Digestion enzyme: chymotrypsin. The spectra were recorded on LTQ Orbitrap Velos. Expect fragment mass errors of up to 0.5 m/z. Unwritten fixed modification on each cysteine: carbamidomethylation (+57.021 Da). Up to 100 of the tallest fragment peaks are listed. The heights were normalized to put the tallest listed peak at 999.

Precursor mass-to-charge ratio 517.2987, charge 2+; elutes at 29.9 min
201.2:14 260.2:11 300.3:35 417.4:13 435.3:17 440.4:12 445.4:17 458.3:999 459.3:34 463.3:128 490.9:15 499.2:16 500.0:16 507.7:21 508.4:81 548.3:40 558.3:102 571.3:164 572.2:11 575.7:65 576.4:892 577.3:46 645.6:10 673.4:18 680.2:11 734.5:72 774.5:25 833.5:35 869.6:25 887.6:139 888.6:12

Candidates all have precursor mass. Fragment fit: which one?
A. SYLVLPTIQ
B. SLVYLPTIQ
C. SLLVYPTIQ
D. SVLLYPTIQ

B fits best. b and y ions matched to peaks: 8 for A, 12 for B, 8 for C and 8 for D.

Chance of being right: 99%
Matched peaks: 458.3 y4, 576.4 b5, 571.3 y5, 887.6 b8, 463.3 b4, 558.3 b5-H2O, 508.4 p-H2O^2, 734.5 y6, 577.3 b5 iso1, 548.3 a5, 300.3 b3, 833.5 y7, 459.3 y4 iso1, 869.6 b8-H2O, 774.5 b7, 888.6 b8 iso1, 572.2 y5 iso1, 260.2 y2